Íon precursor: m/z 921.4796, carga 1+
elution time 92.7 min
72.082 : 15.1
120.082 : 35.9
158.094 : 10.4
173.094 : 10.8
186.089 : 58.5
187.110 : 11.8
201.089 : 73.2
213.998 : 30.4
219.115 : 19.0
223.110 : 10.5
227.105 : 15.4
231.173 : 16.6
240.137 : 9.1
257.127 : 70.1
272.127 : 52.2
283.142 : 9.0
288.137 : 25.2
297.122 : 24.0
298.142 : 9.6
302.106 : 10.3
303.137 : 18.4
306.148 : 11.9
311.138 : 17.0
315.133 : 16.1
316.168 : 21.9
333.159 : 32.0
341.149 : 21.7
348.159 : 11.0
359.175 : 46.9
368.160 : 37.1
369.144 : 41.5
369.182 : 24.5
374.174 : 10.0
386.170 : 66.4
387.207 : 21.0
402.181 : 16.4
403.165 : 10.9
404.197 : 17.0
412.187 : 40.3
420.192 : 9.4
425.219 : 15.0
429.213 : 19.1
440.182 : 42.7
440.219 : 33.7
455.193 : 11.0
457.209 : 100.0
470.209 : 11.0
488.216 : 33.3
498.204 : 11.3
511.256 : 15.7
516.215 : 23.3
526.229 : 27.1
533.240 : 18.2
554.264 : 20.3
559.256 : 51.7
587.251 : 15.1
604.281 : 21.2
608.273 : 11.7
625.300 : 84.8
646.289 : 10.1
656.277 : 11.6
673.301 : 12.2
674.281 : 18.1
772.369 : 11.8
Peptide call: AEANAFSVL (secure, 99%)
Calculated monoisotopic mass: 920.4603 Da
Error: +13.0 ppm
Intensity explained: 48%
Backbone bonds with an ion: 6 of 8
From protein: Cytochrome b-c1 complex subunit 2, mitochondrial (UQCRC2, P22695)
Measured neutral mass: 920.472 Da
Order not shown by the fragments: A1-E2, V8-L9
Identified fragments: 231.173 is y2; 201.089 is b2; 272.127 is b3; 386.170 is b4; 457.209 is b5; 604.281 is b6; 368.160 is b4-H2O; 369.144 is b4-NH3; 440.182 is b5-NH3; 587.251 is b6-NH3; 673.301 is b7-H2O; 674.281 is b7-NH3; 772.369 is b8-H2O; 173.094 is a2; 429.213 is a5; 257.127 is int ANA; 288.137 is int AFS-H2O; 297.122 is int EAN-H2O; 306.148 is int AFS; 315.133 is int EAN; 333.159 is int NAF; 404.197 is int ANAF; 420.192 is int NAFS; 72.082 is imm. V; 120.082 is imm. F

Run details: Derived from Homo sapiens. Which protease was used? None; the peptides were measured undigested. Fragmentation: HCD; instrument: Q Exactive HF.